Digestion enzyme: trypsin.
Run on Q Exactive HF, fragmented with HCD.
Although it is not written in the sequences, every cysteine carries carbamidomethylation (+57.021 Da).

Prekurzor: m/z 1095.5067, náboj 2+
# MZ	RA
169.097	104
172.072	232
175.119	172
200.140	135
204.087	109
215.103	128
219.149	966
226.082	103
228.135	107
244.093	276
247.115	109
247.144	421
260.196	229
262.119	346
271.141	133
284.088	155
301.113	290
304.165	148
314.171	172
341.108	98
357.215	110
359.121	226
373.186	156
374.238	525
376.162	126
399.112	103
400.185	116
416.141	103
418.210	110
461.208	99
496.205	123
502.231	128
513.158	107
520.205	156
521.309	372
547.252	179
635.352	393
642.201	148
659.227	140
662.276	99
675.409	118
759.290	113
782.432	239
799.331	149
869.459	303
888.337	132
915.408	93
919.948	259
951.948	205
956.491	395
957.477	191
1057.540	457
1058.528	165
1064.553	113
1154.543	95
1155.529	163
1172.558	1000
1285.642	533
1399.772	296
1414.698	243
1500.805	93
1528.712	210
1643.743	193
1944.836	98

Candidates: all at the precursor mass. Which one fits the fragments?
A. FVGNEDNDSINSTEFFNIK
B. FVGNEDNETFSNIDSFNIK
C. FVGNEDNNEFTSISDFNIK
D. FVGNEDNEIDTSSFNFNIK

D

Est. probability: 0.99
Identified fragments:
m/z 1172.558: y10
m/z 219.149: a2
m/z 1285.642: y11
m/z 374.238: y3
m/z 1057.540: y9
m/z 247.144: b2
m/z 956.491: y8
m/z 635.352: y5
m/z 521.309: y4
m/z 262.119: int FN
m/z 869.459: y7
m/z 301.113: int GNE
m/z 244.093: int NE
m/z 1414.698: y12
m/z 782.432: y6
m/z 172.072: int GN
m/z 260.196: y2
m/z 359.121: int NED
m/z 1528.712: y13
m/z 1643.743: y14
m/z 547.252: b5
m/z 1155.529: y10-NH3
m/z 304.165: b3
m/z 200.140: int NI-CO
m/z 271.141: int VGN
m/z 888.337: b8-NH3
m/z 376.162: int NFN
m/z 400.185: int VGNE
m/z 759.290: b7-NH3
m/z 357.215: y3-NH3
m/z 418.210: b4
m/z 228.135: int NI
m/z 416.141: int GNED
m/z 226.082: int NE-H2O
m/z 662.276: b6
m/z 341.108: int NED-H2O
m/z 1154.543: y10-H2O